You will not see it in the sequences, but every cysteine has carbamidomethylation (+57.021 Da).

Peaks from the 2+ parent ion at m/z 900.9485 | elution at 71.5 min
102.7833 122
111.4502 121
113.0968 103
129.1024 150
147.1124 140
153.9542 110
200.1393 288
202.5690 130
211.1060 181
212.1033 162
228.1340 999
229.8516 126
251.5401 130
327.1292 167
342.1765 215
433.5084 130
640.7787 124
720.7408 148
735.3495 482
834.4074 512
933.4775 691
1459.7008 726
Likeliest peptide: NLNPNDSIVVNSCQVK, very likely, 90%
Mods: only the fixed ones; Mass error: -0.6 ppm; Backbone bonds with an ion: 6 of 15; Source protein: General transcription factor 3C polypeptide 1 (Gtf3c1, Q8K284); Protein positions: 1655-1670; Order taken from the database: N1-L2, P4-I8, N11-V15
Fragment assignments: 129.10: y1-H2O; 147.11: y1; 200.14: a2; 211.11: b2-NH3; 212.10: internal NP; 228.13: b2; 327.13: internal PND; 342.18: b3; 735.35: y6; 834.41: y7; 933.48: y8; 1459.70: y13

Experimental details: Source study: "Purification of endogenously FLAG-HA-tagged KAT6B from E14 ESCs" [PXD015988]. Sample organism: Mus musculus. Experimental condition: strain: E14 embryonic stem cells; material: nuclear extract; genotype: endogenous N-terminal FLAG-HA-tagged Kat6b; treatment: FLAG affinity purification, bait KAT6B; extract: anti-FLAG pull-down eluate, in-gel trypsin digest. Protease for the digest: trypsin. Data were collected with HCD fragmentation on Orbitrap Fusion Lumos.